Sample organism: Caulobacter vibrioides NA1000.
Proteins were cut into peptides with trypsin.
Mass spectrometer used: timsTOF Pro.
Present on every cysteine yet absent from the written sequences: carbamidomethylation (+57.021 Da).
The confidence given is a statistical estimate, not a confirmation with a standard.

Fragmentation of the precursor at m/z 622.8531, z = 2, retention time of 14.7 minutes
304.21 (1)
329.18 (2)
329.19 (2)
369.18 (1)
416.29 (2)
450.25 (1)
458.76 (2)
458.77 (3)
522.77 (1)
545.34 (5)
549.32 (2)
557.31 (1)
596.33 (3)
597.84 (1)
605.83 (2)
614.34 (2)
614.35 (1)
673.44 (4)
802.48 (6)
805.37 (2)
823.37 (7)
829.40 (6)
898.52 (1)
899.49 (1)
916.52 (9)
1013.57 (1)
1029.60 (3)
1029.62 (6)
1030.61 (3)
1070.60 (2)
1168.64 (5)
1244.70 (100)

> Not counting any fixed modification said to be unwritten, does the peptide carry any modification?
Nope.

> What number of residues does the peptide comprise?
10 residues in total.

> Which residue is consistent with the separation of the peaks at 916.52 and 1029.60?
The two peaks differ by 113.08; this matches leucine or isoleucine (L/I), residue mass 113.08.

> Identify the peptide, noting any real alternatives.
  SQLNEKELKR (99%)

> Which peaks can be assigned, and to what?
b3 329.19, y3 416.29, y7-NH3^2 450.25, y7^2 458.76, y4 545.34, precursor-NH3^2 614.34, y5 673.44, y6 802.48, b7 829.40, y7-H2O 898.52, y7-NH3 899.49, y7 916.52, y8 1029.60, y8 M+1 1030.61, b9 1070.60, precursor 1244.70

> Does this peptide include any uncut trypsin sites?
Total missed: 2 (after K6 and K9).

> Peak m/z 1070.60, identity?
The m/z 1070.60 peak is b9, meaning the first 9 residues (SQLNEKELK), charge 1+.

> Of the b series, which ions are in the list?
b3, b7 and b9.